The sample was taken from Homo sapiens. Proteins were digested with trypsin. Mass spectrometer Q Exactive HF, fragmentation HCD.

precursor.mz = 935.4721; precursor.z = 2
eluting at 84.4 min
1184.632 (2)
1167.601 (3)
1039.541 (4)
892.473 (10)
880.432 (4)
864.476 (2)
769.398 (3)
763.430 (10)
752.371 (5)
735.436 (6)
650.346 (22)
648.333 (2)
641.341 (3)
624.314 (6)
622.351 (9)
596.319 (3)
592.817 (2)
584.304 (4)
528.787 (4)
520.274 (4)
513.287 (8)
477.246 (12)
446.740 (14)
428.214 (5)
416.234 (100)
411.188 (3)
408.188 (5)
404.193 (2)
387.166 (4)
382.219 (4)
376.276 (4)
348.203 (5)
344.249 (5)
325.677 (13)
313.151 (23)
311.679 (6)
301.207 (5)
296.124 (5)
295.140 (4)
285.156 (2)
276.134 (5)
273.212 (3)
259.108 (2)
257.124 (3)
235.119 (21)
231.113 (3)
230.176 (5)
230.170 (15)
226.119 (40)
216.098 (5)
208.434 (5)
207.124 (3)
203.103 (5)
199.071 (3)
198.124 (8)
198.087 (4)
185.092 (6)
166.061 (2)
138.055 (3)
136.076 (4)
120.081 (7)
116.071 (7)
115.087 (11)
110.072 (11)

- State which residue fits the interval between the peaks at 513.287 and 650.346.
  The two peaks differ by 137.059; this matches histidine (H), residue mass 137.059.

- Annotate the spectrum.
  * 116.071 = y_1+ +P
* 203.103 = y_2+ +S
* 428.214 = y_4+ +PQ
* 301.207 = b_1+ +(tmt)-A
* 416.234 = b_2+ +D
* 513.287 = b_3+ +P
* 650.346 = b_4+ +H
* 763.430 = b_5+ +L
* 892.473 = b_6+ +E
* 1039.541 = b_7+ +F
* 520.274 = b_7++
* 1167.601 = b_8+ +Q
* 584.304 = b_8++
* 648.333 = b_9++ +Q
* 185.092 = y_2-H2O+
* 313.151 = y_3-H2O+
* 411.188 = y_4-NH3+
* 273.212 = a_1+
* 622.351 = a_4+
* 735.436 = a_5+
* 864.476 = a_6+
* 198.087 = int. QS-H2O
* 198.124 = int. PQ-CO
* 207.124 = int. PH-CO
* 216.098 = int. QS
* 226.119 = int. PQ
* 235.119 = int. PH
* 257.124 = int. QQ
* 276.134 = int. FQ
* 348.203 = int. PHL
* 404.193 = int. FQQ
* 477.246 = int. PHLE
* 624.314 = int. PHLEF
* 752.371 = int. PHLEFQ
* 110.072 = immonium H
* 120.081 = immonium F
* 230.170 = intact tag

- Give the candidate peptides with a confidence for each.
    (tmt)-ADPHLEFQQFPQSP - very high, 99%